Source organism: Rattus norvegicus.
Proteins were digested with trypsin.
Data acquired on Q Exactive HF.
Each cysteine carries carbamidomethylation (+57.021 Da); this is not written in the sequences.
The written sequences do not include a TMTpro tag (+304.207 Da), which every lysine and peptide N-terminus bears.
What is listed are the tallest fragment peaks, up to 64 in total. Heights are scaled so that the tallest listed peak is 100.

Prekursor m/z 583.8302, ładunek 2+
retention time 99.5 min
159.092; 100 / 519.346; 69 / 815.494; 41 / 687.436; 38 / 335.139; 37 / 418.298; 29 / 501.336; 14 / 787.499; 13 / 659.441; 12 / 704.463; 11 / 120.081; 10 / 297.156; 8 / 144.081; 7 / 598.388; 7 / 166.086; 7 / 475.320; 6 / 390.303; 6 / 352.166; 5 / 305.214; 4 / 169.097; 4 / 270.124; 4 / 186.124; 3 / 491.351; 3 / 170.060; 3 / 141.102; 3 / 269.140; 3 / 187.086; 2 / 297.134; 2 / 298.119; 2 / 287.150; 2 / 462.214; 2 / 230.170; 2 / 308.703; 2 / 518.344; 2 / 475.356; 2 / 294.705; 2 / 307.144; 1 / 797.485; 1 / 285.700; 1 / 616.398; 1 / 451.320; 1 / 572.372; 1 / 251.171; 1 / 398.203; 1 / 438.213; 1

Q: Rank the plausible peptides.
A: LTPAQWF, 99%

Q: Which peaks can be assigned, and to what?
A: {"166.086": "y1", "352.166": "y2", "418.298": "b1", "519.346": "b2", "616.398": "b3", "687.436": "b4", "815.494": "b5", "462.214": "y3-H2O", "501.336": "b2-H2O", "598.388": "b3-H2O", "797.485": "b5-H2O", "390.303": "a1", "491.351": "a2", "659.441": "a4", "787.499": "a5", "141.102": "int. PA-CO", "169.097": "int. PA", "297.156": "int. PAQ", "398.203": "int. TPAQ", "120.081": "imm. F", "159.092": "imm. W", "305.214": "tag ion"}

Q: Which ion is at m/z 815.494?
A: m/z 815.494, ion b5, the first 5 residues (LTPAQ), charge 1+.

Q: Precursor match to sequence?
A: The deviation from the calculated m/z of 583.8301 is +0.2 ppm.

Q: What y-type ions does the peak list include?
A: y1 and y2.

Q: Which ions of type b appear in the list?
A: b1, b2, b3, b4 and b5.